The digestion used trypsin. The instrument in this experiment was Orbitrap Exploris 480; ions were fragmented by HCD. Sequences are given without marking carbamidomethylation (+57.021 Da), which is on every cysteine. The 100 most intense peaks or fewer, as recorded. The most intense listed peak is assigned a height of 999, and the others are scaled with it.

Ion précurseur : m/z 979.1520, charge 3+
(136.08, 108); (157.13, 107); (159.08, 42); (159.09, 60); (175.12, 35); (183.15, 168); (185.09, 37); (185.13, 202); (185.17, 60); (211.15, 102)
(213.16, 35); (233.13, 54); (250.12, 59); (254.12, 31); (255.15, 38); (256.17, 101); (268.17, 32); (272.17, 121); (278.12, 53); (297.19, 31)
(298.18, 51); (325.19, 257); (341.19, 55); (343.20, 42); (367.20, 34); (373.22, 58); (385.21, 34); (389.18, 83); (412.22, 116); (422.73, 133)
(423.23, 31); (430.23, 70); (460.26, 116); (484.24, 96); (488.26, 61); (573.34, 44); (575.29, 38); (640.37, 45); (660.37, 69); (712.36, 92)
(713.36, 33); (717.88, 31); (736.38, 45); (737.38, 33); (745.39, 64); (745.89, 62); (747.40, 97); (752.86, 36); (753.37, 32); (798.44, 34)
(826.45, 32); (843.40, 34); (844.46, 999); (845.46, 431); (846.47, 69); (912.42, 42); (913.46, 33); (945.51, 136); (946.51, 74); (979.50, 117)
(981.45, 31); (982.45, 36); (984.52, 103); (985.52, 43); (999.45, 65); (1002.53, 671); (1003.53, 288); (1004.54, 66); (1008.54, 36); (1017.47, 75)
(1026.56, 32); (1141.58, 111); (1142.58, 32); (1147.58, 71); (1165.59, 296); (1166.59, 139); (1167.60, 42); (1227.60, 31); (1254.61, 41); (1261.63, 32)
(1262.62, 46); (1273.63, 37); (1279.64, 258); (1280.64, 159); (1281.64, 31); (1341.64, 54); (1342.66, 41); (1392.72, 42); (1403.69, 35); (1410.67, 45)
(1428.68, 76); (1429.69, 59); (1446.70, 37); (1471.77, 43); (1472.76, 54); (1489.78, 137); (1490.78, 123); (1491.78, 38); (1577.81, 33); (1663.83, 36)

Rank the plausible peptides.
ALASSPLGTDIDMSSPLNYGTPSSLSTPR (0.99)

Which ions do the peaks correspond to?
175.12 y1 | 272.17 y2 | 373.22 y3 | 460.26 y4 | 573.34 y5 | 660.37 y6 | 747.40 y7 | 844.46 y8 | 422.73 y8(2+) | 945.51 y9 | 1002.53 y10 | 1165.59 y11 | 1279.64 y12 | 1392.72 y13 | 1489.78 y14 | 745.39 y14(2+) | 1663.83 y16 | 185.13 b2 | 256.17 b3 | 343.20 b4 | 430.23 b5 | 640.37 b7 | 798.44 b9 | 913.46 b10 | 1026.56 b11 | 1141.58 b12 | 1446.70 b15 | 255.15 y2-17 | 826.45 y8-18 | 984.52 y10-18 | 1147.58 y11-18 | 1261.63 y12-18 | 1262.62 y12-17 | 1471.77 y14-18 | 1472.76 y14-17 | 736.38 y14-18(2+) | 325.19 b4-18 | 412.22 b5-18 | 1008.54 b11-18 | 1254.61 b13-18 | 1341.64 b14-18 | 1428.68 b15-18 | 157.13 a2 | 159.08 int(AS) | 183.15 int(PL-28) | 185.09 int(SP) | 211.15 int(PL) | 250.12 int(NY-28) | 268.17 int(PLG) | 278.12 int(NY) | 298.18 int(SPL) | 385.21 int(SSPL) | 484.24 int(PLGTD) | 488.26 int(PLNY) | 136.08 imm. Y | 423.23 y8(2+) 13C | 745.89 y14(2+) 13C | 845.46 y8 13C | 846.47 y8 13C2 | 946.51 y9 13C | 985.52 y10-18 13C | 1003.53 y10 13C | 1004.54 y10 13C2 | 1142.58 b12 13C | 1166.59 y11 13C | 1167.60 y11 13C2 | 1280.64 y12 13C | 1281.64 y12 13C2 | 1342.66 b14-18 13C | 1429.69 b15-18 13C | 1490.78 y14 13C | 1491.78 y14 13C2

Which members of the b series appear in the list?
b2, b3, b4, b5, b7, b9, b10, b11, b12 and b15.

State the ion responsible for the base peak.
The signal at m/z 844.46 corresponds to y8, namely the last 8 residues (PSSLSTPR), charge 1+.

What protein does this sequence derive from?
DNA replication licensing factor MCM4 (LOC113503128, A0A7E5WIZ7), residues 80 to 108.

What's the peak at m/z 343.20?
The identity of the m/z 343.20 peak is b4: the first 4 residues (ALAS), charge 1+.